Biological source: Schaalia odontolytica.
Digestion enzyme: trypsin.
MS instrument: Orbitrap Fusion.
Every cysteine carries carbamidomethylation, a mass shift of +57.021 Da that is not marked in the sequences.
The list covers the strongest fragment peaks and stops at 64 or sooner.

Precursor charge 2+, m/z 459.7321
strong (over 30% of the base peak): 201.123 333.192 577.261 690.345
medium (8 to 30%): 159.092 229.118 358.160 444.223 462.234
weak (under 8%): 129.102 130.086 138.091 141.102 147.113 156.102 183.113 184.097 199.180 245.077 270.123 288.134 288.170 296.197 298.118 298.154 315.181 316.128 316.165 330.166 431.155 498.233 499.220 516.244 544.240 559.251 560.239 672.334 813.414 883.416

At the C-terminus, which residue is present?
K = lysine.

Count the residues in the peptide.
Residue count: 7.

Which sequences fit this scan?
DLLDEWK (99%)

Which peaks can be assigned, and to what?
129.102 y1-H2O, 130.086 y1-NH3, 147.113 y1, 159.092 Imm-W, 201.123 a2, 229.118 b2, 245.077 internal-DE, 288.134 internal-EW-CO, 298.118 internal-EW-H2O, 315.181 y2-H2O, 316.128 internal-EW, 316.165 y2-NH3, 333.192 y2, 358.160 internal-LDE, 431.155 internal-DEW, 444.223 y3-H2O, 462.234 y3, 544.240 internal-LDEW, 559.251 y4-H2O, 560.239 y4-NH3, 577.261 y4, 672.334 y5-H2O, 690.345 y5

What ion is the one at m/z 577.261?
The peak at m/z 577.261 is y4: the last 4 residues (DEWK), charge 1+.